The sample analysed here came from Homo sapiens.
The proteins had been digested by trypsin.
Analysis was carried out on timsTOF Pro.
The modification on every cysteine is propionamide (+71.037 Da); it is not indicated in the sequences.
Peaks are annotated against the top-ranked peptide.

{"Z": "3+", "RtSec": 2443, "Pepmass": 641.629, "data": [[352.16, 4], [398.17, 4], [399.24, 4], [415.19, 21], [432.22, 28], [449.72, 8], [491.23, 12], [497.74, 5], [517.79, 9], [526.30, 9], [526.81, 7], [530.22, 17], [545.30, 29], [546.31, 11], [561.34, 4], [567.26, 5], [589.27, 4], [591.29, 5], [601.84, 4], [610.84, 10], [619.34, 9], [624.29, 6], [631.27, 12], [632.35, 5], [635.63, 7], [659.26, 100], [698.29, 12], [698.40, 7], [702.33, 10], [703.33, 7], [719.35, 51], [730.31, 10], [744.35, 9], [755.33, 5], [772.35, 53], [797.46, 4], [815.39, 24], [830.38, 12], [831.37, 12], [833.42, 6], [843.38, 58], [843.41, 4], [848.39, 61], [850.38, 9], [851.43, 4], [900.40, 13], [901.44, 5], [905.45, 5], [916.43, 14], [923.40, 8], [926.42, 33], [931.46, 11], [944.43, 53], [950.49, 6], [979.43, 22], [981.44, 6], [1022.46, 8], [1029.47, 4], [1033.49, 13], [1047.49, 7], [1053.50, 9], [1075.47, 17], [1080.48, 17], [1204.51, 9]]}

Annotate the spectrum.
398.17,b(3)-NH3
415.19,b(3)
432.22,y(4)
530.22,b(4)
545.30,y(5)
567.26,y(10)-H2O 2+
624.29,y(11)-NH3 2+
631.27,a(5)
635.63,precursor-H2O 3+
659.26,b(5)
702.33,y(6)-NH3
719.35,y(6)
744.35,a(6)
755.33,b(6)-NH3
772.35,b(6)
815.39,a(7)
830.38,y(7)-H2O
831.37,y(7)-NH3
843.38,b(7)
848.39,y(7)
916.43,a(8)
926.42,b(8)-H2O
944.43,b(8)
979.43,y(8)
1047.49,a(9)
1075.47,b(9)
1080.48,y(9)
1204.51,b(10)

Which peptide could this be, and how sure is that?
EREDEIATMECINNGK
Confidence: firm

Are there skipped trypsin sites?
The enzyme failed to cut after R2, giving a count of 1.

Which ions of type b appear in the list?
b3, b4, b5, b6, b7, b8, b9 and b10.

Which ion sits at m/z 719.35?
Peak m/z 719.35 -> y(6): the last 6 residues (CINNGK), charge 1+.